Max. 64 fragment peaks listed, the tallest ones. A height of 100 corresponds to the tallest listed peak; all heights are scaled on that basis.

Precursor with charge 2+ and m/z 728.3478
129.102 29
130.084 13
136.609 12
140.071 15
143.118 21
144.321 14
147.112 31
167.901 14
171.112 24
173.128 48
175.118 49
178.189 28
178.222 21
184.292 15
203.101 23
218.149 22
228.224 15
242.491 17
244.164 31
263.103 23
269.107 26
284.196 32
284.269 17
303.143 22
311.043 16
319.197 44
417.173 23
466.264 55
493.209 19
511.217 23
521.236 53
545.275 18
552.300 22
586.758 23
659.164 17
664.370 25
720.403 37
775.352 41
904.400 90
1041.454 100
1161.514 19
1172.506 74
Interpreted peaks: y1 +R (175.118) | y6 (775.352) | y7 +E (904.400) | y8 +H (1041.454) | y8 2+ (521.236) | y9 +M (1172.506) | y9 2+ (586.758) | b2 +GL (171.112) | b3 +I (284.196) | b5 +MH (552.300) | a2 (143.118) | int(MH) (269.107)
Putative peptide: GLIMHEEENLDR, probability 99%
Chemical formula: C60H98N18O22S
Matched intensity: 44%
Cleavages seen: 6 of 11
Taxon: Homo sapiens
Measured neutral mass: 1454.681 Da
Residues the ladder does not order: G1-L2, E7-D11

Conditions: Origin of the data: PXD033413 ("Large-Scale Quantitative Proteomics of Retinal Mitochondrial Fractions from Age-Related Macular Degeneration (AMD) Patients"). The sample originates from Homo sapiens. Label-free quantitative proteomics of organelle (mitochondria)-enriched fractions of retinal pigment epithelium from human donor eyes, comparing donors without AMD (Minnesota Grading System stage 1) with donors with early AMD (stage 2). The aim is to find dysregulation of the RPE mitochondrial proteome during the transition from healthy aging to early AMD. The sample: material: retinal pigment epithelium, organelle-enriched fraction; clinical group: early AMD (Minnesota Grading System stage 2). Proteins were cut into peptides with trypsin. Measured on Orbitrap Fusion Lumos.